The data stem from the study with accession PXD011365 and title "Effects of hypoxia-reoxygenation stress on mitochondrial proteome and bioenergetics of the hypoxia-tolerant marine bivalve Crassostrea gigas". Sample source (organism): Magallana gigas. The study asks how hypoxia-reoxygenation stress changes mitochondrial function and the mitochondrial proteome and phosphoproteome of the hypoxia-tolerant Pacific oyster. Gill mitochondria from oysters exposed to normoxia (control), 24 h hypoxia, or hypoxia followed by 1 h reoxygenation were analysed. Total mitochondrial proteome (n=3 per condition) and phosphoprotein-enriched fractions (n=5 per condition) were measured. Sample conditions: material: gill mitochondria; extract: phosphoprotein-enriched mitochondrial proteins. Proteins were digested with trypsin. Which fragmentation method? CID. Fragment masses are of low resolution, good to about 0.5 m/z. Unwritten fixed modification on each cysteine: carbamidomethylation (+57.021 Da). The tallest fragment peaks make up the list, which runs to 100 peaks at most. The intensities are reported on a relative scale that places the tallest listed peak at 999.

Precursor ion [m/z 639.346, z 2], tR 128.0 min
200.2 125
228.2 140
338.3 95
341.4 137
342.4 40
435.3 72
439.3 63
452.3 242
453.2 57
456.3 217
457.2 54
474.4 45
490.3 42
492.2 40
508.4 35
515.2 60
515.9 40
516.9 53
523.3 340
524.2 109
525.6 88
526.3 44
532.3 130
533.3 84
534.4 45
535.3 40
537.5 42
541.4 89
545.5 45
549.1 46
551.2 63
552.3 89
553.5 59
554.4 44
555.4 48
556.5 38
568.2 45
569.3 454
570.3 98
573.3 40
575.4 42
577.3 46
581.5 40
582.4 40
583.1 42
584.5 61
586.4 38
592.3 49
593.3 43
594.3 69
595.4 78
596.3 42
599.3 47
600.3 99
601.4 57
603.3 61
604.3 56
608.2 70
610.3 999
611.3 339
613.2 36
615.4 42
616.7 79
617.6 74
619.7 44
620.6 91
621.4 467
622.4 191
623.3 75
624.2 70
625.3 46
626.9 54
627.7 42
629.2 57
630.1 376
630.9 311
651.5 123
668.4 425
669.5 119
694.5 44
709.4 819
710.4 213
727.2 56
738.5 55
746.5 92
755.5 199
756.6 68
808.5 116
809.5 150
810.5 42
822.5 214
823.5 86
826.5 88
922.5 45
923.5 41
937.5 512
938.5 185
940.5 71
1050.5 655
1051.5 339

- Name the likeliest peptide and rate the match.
  NILDIVSANYR (very strong)

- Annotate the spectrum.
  {"y2": 338.3, "y3": 452.3, "y4": 523.3, "y5": 610.3, "y6": 709.4, "y7": 822.5, "y8": 937.5, "y9": 1050.5, "b2": 228.2, "b4": 456.3, "b5": 569.3, "b6": 668.4, "b7": 755.5, "b8": 826.5, "b9": 940.5, "y3-NH3": 435.3, "y5-H2O": 592.3, "b4-NH3": 439.3, "b5-NH3": 552.3, "b6-NH3": 651.5, "b7-NH3": 738.5, "b8-H2O": 808.5, "b8-NH3": 809.5, "b9-H2O": 922.5, "a2": 200.2, "a5": 541.4, "p-H2O²⁺": 630.1, "y3 iso1": 453.2, "b4 iso1": 457.2, "y4 iso1": 524.2, "b5 iso1": 570.3, "y5 iso1": 611.3, "b6 iso1": 669.5, "y6 iso1": 710.4, "b7 iso1": 756.6, "b8-NH3 iso1": 810.5, "y7 iso1": 823.5, "y8 iso1": 938.5, "y9 iso1": 1051.5}

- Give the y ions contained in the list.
  y2, y3, y4, y5, y6, y7, y8 and y9.